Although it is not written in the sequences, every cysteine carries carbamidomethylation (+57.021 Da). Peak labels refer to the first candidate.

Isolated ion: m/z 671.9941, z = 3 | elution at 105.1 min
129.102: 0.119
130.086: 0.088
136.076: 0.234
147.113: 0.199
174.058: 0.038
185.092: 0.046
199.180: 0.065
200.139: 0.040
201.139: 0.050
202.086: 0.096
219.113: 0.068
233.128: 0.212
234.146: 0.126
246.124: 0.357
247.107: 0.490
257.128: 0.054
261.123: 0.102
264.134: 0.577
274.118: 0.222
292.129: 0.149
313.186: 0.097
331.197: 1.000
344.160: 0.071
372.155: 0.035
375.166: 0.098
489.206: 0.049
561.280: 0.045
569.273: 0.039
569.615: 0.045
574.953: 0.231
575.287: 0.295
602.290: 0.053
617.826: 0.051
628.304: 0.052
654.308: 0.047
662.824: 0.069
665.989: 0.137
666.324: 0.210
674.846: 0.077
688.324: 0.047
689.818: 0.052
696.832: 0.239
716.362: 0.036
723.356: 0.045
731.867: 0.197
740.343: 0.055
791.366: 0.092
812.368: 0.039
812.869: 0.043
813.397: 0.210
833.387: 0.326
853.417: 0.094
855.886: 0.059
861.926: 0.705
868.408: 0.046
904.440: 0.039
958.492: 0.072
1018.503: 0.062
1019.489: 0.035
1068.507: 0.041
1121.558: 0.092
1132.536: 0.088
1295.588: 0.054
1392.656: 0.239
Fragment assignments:
y1 +K 147.113
y2 +S 234.146
y3 +P 331.197
y7 716.362
y9 +LE 958.492
y10 +Y 1121.558
y10 2+ 561.280
y11 2+ +L 617.826
y12 2+ +N 674.846
y13 2+ +N 731.867
y14 2+ +Y 813.397
y15 2+ +P 861.926
y15 3+ 574.953
b2 +QY 292.129
y1-H2O 129.102
y1-NH3 130.086
y3-H2O 313.186
y13-NH3 2+ 723.356
y15-NH3 2+ 853.417
b2-H2O 274.118
b3-NH3 372.155
b14-H2O 2+ 833.387
a2 264.134
precursor-H2O 3+ 665.989
precursor-NH3 3+ 666.324
internal PS 185.092
internal YP-CO 233.128
internal YP 261.123
internal PYN 375.166
internal PYNN 489.206
internal PYNNL 602.290
immonium Y 136.076
y15 3+ 13C 575.287
Proposed peptide: QYPYNNLYLERGGDPSK (firm)
PTMs: none
Formula: C90H132N24O29
Theoretical neutral mass: 2012.9592 Da
Share of listed intensity explained: 69%
Species: Homo sapiens
Residues whose order the peaks leave open: Q1-Y2, L9-E10, R11-D14

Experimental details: The sample was prepared from Homo sapiens. Sample details: material: colorectal tissue, microdissected cells (FFPE); clinical group: cancer. Peptides were generated by digestion with trypsin. Fragmentation | HCD.